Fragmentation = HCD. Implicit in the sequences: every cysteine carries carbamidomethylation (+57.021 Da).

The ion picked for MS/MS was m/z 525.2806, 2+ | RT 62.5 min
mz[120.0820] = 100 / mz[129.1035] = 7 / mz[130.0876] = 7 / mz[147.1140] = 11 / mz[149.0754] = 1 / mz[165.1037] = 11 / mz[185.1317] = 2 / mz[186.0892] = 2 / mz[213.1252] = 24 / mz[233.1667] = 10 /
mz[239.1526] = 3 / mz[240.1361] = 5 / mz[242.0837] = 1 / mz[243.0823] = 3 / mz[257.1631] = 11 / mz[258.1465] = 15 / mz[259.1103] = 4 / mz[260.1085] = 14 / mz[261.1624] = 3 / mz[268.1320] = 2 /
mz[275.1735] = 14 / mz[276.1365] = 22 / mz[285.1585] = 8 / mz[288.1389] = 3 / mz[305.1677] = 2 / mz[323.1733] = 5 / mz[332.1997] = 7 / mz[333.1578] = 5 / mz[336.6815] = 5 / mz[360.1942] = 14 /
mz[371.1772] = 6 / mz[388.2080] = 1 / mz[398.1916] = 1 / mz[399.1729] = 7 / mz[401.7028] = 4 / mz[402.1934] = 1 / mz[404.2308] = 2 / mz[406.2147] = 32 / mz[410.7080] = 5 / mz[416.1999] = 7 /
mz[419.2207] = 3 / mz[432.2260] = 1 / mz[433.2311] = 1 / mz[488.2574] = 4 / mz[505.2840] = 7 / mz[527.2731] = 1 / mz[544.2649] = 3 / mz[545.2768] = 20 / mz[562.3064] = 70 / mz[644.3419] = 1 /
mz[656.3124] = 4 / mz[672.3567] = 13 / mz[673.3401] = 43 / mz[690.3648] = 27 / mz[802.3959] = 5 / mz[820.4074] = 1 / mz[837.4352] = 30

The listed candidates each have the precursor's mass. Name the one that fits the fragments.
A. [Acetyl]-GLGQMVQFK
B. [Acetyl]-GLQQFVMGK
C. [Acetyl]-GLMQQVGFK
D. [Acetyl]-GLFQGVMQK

Select D ([Acetyl]-GLFQGVMQK). Matched ions (b and y): 5 for A, 4 for B, 4 for C and 13 for D.

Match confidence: 99%
Interpreted peaks: 147.1140 is y(1), 275.1735 is y(2), 406.2147 is y(3), 505.2840 is y(4), 562.3064 is y(5), 690.3648 is y(6), 837.4352 is y(7), 419.2207 is y(7)(2+), 213.1252 is b(2), 360.1942 is b(3), 488.2574 is b(4), 545.2768 is b(5), 644.3419 is b(6), 129.1035 is y(1)-18, 130.0876 is y(1)-17, 257.1631 is y(2)-18, 258.1465 is y(2)-17, 673.3401 is y(6)-17, 820.4074 is y(7)-17, 410.7080 is y(7)-17(2+), 185.1317 is a(2), 332.1997 is a(3), 186.0892 is internal QG, 233.1667 is internal LF-28, 260.1085 is internal MQ, 261.1624 is internal LF, 276.1365 is internal FQ, 285.1585 is internal QGV, 288.1389 is internal GVM, 333.1578 is internal FQG, 416.1999 is internal QGVM, 432.2260 is internal FQGV, 120.0820 is immonium F